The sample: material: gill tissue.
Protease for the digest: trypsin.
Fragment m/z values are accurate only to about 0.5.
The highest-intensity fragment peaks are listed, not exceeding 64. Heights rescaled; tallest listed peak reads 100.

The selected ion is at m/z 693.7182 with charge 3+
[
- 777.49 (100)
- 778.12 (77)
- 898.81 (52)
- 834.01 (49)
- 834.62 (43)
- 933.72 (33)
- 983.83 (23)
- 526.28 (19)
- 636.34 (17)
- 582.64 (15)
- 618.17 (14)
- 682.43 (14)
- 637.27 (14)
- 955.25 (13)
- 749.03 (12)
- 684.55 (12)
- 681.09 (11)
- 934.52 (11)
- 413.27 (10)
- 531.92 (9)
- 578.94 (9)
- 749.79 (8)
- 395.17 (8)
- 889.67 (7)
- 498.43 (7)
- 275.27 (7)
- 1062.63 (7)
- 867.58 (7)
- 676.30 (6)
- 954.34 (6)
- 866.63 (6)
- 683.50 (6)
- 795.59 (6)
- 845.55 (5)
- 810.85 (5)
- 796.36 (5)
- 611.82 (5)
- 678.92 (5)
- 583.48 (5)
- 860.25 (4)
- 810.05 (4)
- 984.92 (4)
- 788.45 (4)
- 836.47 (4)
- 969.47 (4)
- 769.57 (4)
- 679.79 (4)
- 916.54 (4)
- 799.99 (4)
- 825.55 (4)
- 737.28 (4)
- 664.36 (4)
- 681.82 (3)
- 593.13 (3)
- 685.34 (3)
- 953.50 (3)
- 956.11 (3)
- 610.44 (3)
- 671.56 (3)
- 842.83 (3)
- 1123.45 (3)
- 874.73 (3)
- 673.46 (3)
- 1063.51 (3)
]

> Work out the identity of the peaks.
y2 at 275.27 | b4 at 413.27 | b5 at 526.28 | y9++ at 531.92 | y10++ at 582.64 | y11++ at 618.17 | b7 at 682.43 | b7 M+1 at 683.50 | y13++ at 749.03 | y14++ at 777.49 | y15++ at 834.01 | y16++ at 898.81 | b9 at 916.54 | y17++ at 955.25 | y18++ at 983.83 | y9 at 1062.63 | y9 M+1 at 1063.51

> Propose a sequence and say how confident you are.
- LGLELGVYATPETFVVDKK [99%]

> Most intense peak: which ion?
m/z 777.49 = y14++; the last 14 residues (GVYATPETFVVDKK), charge 2+.

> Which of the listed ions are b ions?
b4, b5, b7 and b9.

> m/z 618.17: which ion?
The signal at m/z 618.17 is annotated y11++: the last 11 residues (ATPETFVVDKK), charge 2+.

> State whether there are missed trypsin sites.
After K18; 1 in total.